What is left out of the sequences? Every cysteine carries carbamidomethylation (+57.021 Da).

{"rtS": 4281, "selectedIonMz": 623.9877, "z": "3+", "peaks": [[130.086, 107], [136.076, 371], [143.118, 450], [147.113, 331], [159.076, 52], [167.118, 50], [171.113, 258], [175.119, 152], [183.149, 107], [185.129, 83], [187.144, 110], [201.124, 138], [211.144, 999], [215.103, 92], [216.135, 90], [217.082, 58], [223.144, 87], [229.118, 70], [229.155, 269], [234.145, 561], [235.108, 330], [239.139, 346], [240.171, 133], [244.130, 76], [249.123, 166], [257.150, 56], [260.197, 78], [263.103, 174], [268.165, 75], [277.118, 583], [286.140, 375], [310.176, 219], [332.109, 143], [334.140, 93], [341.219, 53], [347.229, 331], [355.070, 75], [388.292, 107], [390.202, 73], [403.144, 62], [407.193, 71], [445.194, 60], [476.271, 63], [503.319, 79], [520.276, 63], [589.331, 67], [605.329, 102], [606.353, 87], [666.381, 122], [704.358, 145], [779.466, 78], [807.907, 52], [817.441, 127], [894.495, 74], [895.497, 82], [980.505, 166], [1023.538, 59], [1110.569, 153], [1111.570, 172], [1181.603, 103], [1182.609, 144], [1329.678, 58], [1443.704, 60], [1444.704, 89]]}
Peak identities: 286.14 [int AVD], 136.08 [Y immonium], 239.14 [b2-18], 147.11 [y1], 229.16 [a2], 310.18 [b3-18], 1111.57 [y9 M+1], 1110.57 [y9], 1182.61 [y10 M+1], 332.11 [int SED], 666.38 [y5], 388.29 [y3], 130.09 [y1-17], 1181.60 [y10], 334.14 [int DFA], 1444.70 [y12 M+1], 895.50 [y7 M+1], 503.32 [y4], 779.47 [y6], 260.20 [y2], 894.50 [y7], 407.19 [int YDK], 520.28 [int IYDK], 403.14 [int ASED], 1443.70 [y12], 445.19 [int SEDI], 1023.54 [y8], 257.15 [b2]
Matches:
* (+42.01)-TIAVDFASEDIYDKIK	0.99
PTMs: acetylation on the N-terminus; Chemical formula: C85H132N18O29; Calculated monoisotopic mass: 1868.9408 Da; Precursor error: +0.3 ppm; Explained intensity: 39%; Protein: Very-long-chain 3-oxoacyl-CoA reductase (HSD17B12, Q53GQ0); Neutral mass: 1868.941 Da; Residues whose order the peaks leave open: T1-I2, A3-V4, D5-F6

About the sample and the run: Derived from Homo sapiens. Sample conditions: clinical group: histologically normal; time: fetal; material: ovary; extract: SDS-PAGE gel protein fractionation; method: gel fractionation, LTQ Orbitrap Velos; fraction: 19. Digestion: trypsin. Ion dissociation was performed by HCD.